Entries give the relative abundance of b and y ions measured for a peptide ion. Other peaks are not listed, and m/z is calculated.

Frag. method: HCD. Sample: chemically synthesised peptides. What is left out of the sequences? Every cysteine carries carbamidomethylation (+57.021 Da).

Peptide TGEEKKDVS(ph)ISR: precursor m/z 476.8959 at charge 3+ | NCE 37
mz=159.08 abundance=999 annotation=b2
mz=175.12 abundance=420 annotation=y1
mz=262.15 abundance=579 annotation=y2
mz=288.12 abundance=130 annotation=b3
mz=375.24 abundance=450 annotation=y3
mz=394.69 abundance=80 annotation=b7++
mz=442.72 abundance=50 annotation=y7++
mz=542.23 abundance=100 annotation=y4
mz=756.33 abundance=60 annotation=y6
mz=788.38 abundance=60 annotation=b7

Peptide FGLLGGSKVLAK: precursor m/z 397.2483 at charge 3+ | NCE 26
mz=147.11 abundance=140 annotation=y1
mz=205.10 abundance=190 annotation=b2
mz=218.15 abundance=90 annotation=y2
mz=318.18 abundance=80 annotation=b3
mz=323.22 abundance=20 annotation=y6++
mz=331.23 abundance=60 annotation=y3
mz=351.73 abundance=50 annotation=y7++
mz=380.24 abundance=390 annotation=y8++
mz=430.30 abundance=60 annotation=y4
mz=436.78 abundance=829 annotation=y9++
mz=493.32 abundance=240 annotation=y10++
mz=521.83 abundance=999 annotation=y11++
mz=558.40 abundance=30 annotation=y5
mz=645.43 abundance=40 annotation=y6
mz=702.45 abundance=110 annotation=y7
mz=759.47 abundance=729 annotation=y8
mz=859.50 abundance=20 annotation=b9
mz=872.56 abundance=220 annotation=y9

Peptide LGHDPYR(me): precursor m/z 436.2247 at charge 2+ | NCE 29
mz=171.11 abundance=20 annotation=b2
mz=189.13 abundance=130 annotation=y1
mz=308.17 abundance=180 annotation=b3
mz=351.17 abundance=879 annotation=y5++
mz=352.20 abundance=20 annotation=y2
mz=379.68 abundance=619 annotation=y6++
mz=423.20 abundance=130 annotation=b4
mz=449.25 abundance=999 annotation=y3
mz=564.28 abundance=470 annotation=y4
mz=701.34 abundance=60 annotation=y5
mz=758.36 abundance=110 annotation=y6

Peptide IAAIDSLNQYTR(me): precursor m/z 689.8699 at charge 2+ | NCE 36
mz=185.13 abundance=849 annotation=b2
mz=189.13 abundance=140 annotation=y1
mz=256.17 abundance=579 annotation=b3
mz=290.18 abundance=60 annotation=y2
mz=453.25 abundance=100 annotation=y3
mz=581.30 abundance=100 annotation=y4
mz=695.35 abundance=340 annotation=y5
mz=808.43 abundance=160 annotation=y6
mz=895.46 abundance=509 annotation=y7
mz=1010.49 abundance=999 annotation=y8
mz=1123.57 abundance=260 annotation=y9
mz=1194.61 abundance=300 annotation=y10
mz=1265.65 abundance=130 annotation=y11

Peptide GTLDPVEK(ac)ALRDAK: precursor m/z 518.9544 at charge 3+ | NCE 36
mz=147.11 abundance=130 annotation=y1
mz=159.08 abundance=190 annotation=b2
mz=218.15 abundance=310 annotation=y2
mz=272.16 abundance=20 annotation=b3
mz=333.18 abundance=40 annotation=y3
mz=387.19 abundance=40 annotation=b4
mz=422.26 abundance=30 annotation=y7++
mz=486.78 abundance=120 annotation=y8++
mz=489.28 abundance=100 annotation=y4
mz=536.31 abundance=130 annotation=y9++
mz=584.84 abundance=999 annotation=y10++
mz=602.36 abundance=120 annotation=y5
mz=642.35 abundance=220 annotation=y11++
mz=673.40 abundance=260 annotation=y6
mz=698.89 abundance=60 annotation=y12++
mz=843.50 abundance=270 annotation=y7
mz=972.55 abundance=579 annotation=y8
mz=1071.62 abundance=180 annotation=y9
mz=1168.67 abundance=70 annotation=y10

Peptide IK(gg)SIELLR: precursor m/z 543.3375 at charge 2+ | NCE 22
mz=175.12 abundance=60 annotation=y1
mz=288.20 abundance=50 annotation=y2
mz=356.23 abundance=380 annotation=b2
mz=401.29 abundance=70 annotation=y3
mz=443.26 abundance=130 annotation=b3
mz=486.80 abundance=300 annotation=y7++
mz=530.33 abundance=120 annotation=y4
mz=556.35 abundance=40 annotation=b4
mz=643.41 abundance=120 annotation=y5
mz=685.39 abundance=40 annotation=b5
mz=730.45 abundance=999 annotation=y6
mz=798.47 abundance=30 annotation=b6
mz=911.56 abundance=40 annotation=b7
mz=972.58 abundance=50 annotation=y7

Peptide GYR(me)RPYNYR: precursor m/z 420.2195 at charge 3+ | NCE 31
mz=175.12 abundance=460 annotation=y1
mz=221.09 abundance=110 annotation=b2
mz=274.16 abundance=549 annotation=b4++
mz=322.68 abundance=10 annotation=b5++
mz=338.18 abundance=370 annotation=y2
mz=356.67 abundance=250 annotation=y5++
mz=391.21 abundance=110 annotation=b3
mz=404.22 abundance=120 annotation=b6++
mz=434.72 abundance=589 annotation=y6++
mz=452.23 abundance=859 annotation=y3
mz=461.24 abundance=869 annotation=b7++
mz=542.77 abundance=250 annotation=b8++
mz=547.31 abundance=20 annotation=b4
mz=615.29 abundance=500 annotation=y4
mz=712.34 abundance=999 annotation=y5